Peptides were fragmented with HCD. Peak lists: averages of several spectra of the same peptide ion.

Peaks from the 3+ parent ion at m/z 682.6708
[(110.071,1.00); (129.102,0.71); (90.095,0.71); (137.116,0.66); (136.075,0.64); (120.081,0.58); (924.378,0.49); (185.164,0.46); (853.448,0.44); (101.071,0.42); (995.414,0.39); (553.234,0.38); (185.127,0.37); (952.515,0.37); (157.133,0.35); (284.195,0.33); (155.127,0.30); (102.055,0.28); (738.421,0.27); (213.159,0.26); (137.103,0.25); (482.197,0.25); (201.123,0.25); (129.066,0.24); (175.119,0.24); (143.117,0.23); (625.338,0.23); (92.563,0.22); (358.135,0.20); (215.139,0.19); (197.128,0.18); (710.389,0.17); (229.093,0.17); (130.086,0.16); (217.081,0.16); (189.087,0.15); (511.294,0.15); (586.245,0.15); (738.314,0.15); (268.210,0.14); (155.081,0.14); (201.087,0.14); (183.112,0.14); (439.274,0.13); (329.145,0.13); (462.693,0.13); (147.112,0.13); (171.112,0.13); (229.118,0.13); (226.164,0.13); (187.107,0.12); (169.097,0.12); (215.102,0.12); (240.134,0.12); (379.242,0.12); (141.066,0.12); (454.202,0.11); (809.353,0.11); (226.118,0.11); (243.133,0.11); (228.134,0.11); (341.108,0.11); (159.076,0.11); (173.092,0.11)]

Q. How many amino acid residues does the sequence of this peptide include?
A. Residues: 19.

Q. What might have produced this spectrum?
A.
* SEQHAQGADAVVDLNNELK(+8) 99%

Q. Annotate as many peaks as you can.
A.
101.07  immonium Q
102.06  immonium E
110.07  immonium H
137.12  y1-H2O
155.13  y1
189.09  a2
217.08  b2
268.21  y2
358.14  internal NNE
379.24  y3-H2O
454.20  a4
462.69  b9^2+
482.20  b4
511.29  y4
553.23  b5
625.34  y5
738.31  b7
738.42  y6
809.35  b8
853.45  y7
924.38  b9
952.52  y8
995.41  b10